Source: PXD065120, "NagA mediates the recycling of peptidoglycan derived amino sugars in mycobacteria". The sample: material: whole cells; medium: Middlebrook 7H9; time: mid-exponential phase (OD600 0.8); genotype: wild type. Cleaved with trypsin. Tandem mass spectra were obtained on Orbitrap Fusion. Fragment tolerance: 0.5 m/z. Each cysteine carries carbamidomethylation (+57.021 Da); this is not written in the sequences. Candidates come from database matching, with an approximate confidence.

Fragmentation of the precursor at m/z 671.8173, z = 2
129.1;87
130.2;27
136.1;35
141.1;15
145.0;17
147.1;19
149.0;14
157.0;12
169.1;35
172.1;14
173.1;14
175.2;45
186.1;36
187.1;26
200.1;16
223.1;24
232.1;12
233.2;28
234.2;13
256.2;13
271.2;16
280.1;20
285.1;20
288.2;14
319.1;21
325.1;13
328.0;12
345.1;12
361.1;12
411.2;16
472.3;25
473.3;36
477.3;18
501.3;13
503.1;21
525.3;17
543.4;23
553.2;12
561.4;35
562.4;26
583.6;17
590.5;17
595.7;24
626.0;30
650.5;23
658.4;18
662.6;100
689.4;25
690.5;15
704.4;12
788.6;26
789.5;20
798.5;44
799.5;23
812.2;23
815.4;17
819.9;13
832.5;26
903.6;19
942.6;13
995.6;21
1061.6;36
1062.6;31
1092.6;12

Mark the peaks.
y1 (147.1), y3 (319.1), y5 (477.3), y7 (704.4), y8 (832.5), y9 (995.6), y10 (1092.6), y1-H2O (129.1), y2-H2O (186.1), y8-NH3 (815.4), b2-H2O (233.2), a2 (223.1), y6 or y11++ (590.5), parent-H2O++ (662.6)

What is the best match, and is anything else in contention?
YSPYQNISADGK
Confidence: firm